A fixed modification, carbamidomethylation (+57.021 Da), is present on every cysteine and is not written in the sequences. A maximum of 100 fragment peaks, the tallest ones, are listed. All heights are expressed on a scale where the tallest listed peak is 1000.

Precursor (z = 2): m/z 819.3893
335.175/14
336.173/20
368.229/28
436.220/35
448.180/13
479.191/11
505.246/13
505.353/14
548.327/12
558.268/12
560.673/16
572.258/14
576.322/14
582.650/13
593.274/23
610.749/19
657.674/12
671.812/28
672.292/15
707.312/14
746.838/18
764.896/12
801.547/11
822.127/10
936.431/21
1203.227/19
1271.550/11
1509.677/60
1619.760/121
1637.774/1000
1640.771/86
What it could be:
1. KPAAHADFNYSTGMK (90%)
Mods: none
Error: -1.7 ppm
Backbone bonds with an ion: 6 of 14
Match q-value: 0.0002
Protein's organism: Caulobacter vibrioides
Peak annotations:
335.18,y3
368.23,b4
436.22,y4
505.25,y5-18
548.33,a6
558.27,b10(2+)
576.32,b6
593.27,b11-17(2+)
671.81,b13-18(2+)
746.84,y14-17(2+)
1509.68,y14
1637.77,precursor

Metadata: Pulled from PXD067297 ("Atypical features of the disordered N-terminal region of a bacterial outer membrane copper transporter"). Species of origin: Caulobacter vibrioides NA1000. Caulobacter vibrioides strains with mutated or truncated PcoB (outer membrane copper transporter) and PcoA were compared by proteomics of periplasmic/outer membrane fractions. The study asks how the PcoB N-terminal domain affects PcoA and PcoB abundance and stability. Conditions of this sample: strain: NA1000; medium: PYE. Peptides were generated by digestion with trypsin. MS used: timsTOF Pro.